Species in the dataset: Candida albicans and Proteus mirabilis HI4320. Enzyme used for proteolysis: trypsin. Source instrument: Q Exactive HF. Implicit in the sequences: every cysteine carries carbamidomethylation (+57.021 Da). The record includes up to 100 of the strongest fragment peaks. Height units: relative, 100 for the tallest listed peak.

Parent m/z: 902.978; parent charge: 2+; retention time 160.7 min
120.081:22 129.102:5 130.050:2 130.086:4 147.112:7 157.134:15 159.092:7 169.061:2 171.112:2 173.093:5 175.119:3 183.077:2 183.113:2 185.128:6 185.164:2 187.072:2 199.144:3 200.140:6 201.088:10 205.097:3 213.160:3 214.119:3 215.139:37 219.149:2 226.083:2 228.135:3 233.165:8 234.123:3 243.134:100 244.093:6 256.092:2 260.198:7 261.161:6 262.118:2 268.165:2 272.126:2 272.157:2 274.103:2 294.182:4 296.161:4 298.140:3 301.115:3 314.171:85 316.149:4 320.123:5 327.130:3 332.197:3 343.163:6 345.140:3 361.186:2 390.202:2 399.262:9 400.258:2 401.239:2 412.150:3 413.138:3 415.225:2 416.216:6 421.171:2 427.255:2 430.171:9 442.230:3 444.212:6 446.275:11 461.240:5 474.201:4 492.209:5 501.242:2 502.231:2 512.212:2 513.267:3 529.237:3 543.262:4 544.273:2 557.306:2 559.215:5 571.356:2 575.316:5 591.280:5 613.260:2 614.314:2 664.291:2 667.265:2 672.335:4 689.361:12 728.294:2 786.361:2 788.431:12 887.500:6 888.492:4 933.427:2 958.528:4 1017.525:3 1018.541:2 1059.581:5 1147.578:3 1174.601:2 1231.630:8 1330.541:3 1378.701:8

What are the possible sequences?
IEAIFGDTAVVNEWLK
Probability: 99%

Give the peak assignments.
y1 147.112
y2 260.198
y3 446.275
y4 575.316
y5 689.361
y6 788.431
y7 887.500
y8 958.528
y9 1059.581
y10 1174.601
y11 1231.630
y12 1378.701
b2 243.134
b3 314.171
b4 427.255
b10 1017.525
y1-18 129.102
y1-17 130.086
y4-18 557.306
y5-17 672.335
b3-18 296.161
a2 215.139
a4 399.262
internal AI-28 157.134
internal AV 171.112
internal TA 173.093
internal EA-18 183.077
internal AI 185.128
internal VV 199.144
internal EA 201.088
internal FG 205.097
internal VN 214.119
internal NE-18 226.083
internal IF-28 233.165
internal NE 244.093
internal GDT-18 256.092
internal IF 261.161
internal GDT 274.103
internal FGD 320.123
internal AIF 332.197
internal VNE 343.163
internal GDTA 345.140
internal FGDT 421.171
internal NEW 430.171
internal VVNE 442.230
internal EAIF 461.240
internal VNEW 529.237
imm(F) 120.081
imm(W) 159.092

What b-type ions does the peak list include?
b2, b3, b4 and b10.

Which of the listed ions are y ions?
y1, y2, y3, y4, y5, y6, y7, y8, y9, y10, y11 and y12.

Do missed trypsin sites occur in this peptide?
It has none.